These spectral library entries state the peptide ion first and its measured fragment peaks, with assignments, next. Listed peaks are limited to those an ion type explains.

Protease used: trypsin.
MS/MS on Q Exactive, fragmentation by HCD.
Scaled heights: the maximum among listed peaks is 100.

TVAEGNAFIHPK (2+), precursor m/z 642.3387
<peaks>
102.055, 3 = E immonium
110.071, 13 = H immonium
120.080, 7 = F immonium
129.102, 16 = y1-H2O+
130.086, 4 = y1-NH3+
147.113, 8 = y1+
173.092, 5 = internal-AE-CO
173.128, 100 = a2+
183.111, 2 = b2-H2O+
186.087, 3 = internal-NA
201.086, 7 = internal-AE
201.122, 45 = b2+
226.155, 5 = y2-H2O+
235.118, 6 = internal-HP
244.165, 15 = y2+
254.149, 2 = b3-H2O+
272.159, 8 = b3+
363.212, 4 = y3-H2O+
381.222, 9 = y3+
398.216, 6 = internal-FIH
712.409, 3 = y6+
826.452, 3 = y7+
883.462, 7 = y8+
1012.509, 5 = y9+
1083.542, 9 = y10+
</peaks>
Certainty: firm, 99%

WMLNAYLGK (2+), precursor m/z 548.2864
<peaks>
104.053, 7 = M immonium
129.102, 31 = y1-H2O+
130.086, 9 = y1-NH3+
136.075, 32 = Y immonium
147.112, 25 = y1+
159.091, 100 = W immonium
186.123, 10 = y2-H2O+
204.134, 32 = y2+
290.131, 38 = a2+
299.171, 20 = internal-LNA
317.217, 29 = y3+
318.127, 14 = b2+
349.150, 19 = internal-NAY
359.173, 6 = internal-MLN
430.209, 8 = internal-MLNA
462.232, 12 = internal-LNAY
480.281, 12 = y4+
528.222, 8 = b4-NH3+
551.318, 8 = y5+
599.257, 5 = b5-NH3+
665.358, 22 = y6+
778.445, 36 = y7+
909.477, 15 = y8+
</peaks>
Certainty: firm, 99%

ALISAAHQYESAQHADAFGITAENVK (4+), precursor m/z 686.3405
<peaks>
110.071, 66 = H immonium
120.081, 35 = F immonium
129.102, 18 = y1-H2O+
130.086, 11 = y1-NH3+
136.075, 13 = Y immonium
143.117, 32 = internal-GI-CO
145.097, 8 = internal-TA-CO
147.112, 24 = y1+
157.133, 100 = a2+
171.112, 12 = internal-GI
173.092, 7 = internal-TA
183.113, 6 = internal-IS-H2O
185.128, 46 = b2+
201.123, 8 = internal-IS
209.103, 10 = internal-AH
226.082, 5 = internal-EN-H2O
244.093, 9 = internal-EN
246.180, 9 = y2+
266.125, 7 = internal-HQ
360.224, 12 = y3+
471.255, 6 = y4-H2O+
489.266, 14 = y4+
560.302, 20 = y5+
661.348, 34 = y6+
774.428, 12 = y7+
815.712, 6 = y23+++
831.453, 14 = y8+
847.395, 10 = b16++
882.911, 8 = b17++
975.958, 6 = y18++
978.513, 9 = y9+
984.957, 9 = b19++
1164.576, 5 = y11+
</peaks>
Certainty: firm, 99%

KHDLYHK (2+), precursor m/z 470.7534
<peaks>
101.108, 8 = a1+
110.071, 100 = H immonium
129.102, 76 = y1-H2O+
130.086, 25 = y1-NH3+
136.076, 7 = Y immonium
147.113, 34 = y1+
249.135, 11 = b2-NH3+
253.093, 14 = internal-HD
266.160, 24 = b2+
284.171, 16 = y2+
301.130, 10 = internal-YH
366.177, 8 = internal-HDL
397.699, 15 = b6++
406.704, 20 = y6++
414.212, 5 = internal-LYH
447.234, 9 = y3+
462.242, 5 = precursor-NH3++
529.240, 22 = internal-HDLY
560.318, 10 = y4+
657.336, 8 = b5+
675.346, 16 = y5+
794.388, 10 = b6+
812.401, 15 = y6+
</peaks>
Certainty: firm, 99%

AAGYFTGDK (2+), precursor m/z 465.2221
<peaks>
101.071, 3 = internal-AG-CO
101.107, 2 = K immonium
115.086, 100 = a2+
120.081, 33 = F immonium
129.066, 4 = internal-AG
129.102, 25 = y1-H2O+
130.086, 12 = y1-NH3+
136.075, 62 = Y immonium
143.081, 69 = b2+
147.112, 24 = y1+
159.077, 3 = internal-TG
193.096, 32 = internal-GY-CO
200.102, 14 = b3+
221.091, 9 = internal-GY
221.127, 6 = internal-FT-CO
231.113, 5 = internal-FT-H2O
249.123, 13 = internal-FT
262.139, 16 = y2+
274.100, 4 = internal-TGD
283.142, 7 = internal-YF-CO
292.128, 5 = internal-AGY
311.137, 3 = internal-YF
319.159, 31 = y3+
365.672, 3 = y6++
368.160, 5 = internal-GYF
402.198, 4 = y4-H2O+
420.207, 43 = y4+
421.168, 8 = internal-FTGD
549.260, 7 = y5-H2O+
567.274, 43 = y5+
730.333, 7 = y6+
787.358, 45 = y7+
858.390, 12 = y8+
</peaks>
Certainty: firm, 99%

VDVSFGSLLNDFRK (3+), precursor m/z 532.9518
<peaks>
120.080, 100 = F immonium
129.102, 14 = y1-H2O+
130.086, 17 = y1-NH3+
147.112, 25 = y1+
187.107, 70 = a2+
215.102, 53 = b2+
274.118, 6 = internal-SFG-H2O
284.122, 11 = internal-DVS-H2O
292.127, 10 = internal-SFG
302.132, 9 = internal-DVS
450.279, 32 = y3+
453.263, 6 = y7++
496.775, 7 = y8++
525.289, 12 = y9++
598.822, 10 = y10++
642.333, 8 = y11++
679.346, 20 = y5+
792.439, 21 = y6+
1032.538, 6 = b10+
1049.554, 18 = y9+
1196.640, 6 = y10+
</peaks>
Certainty: firm, 99%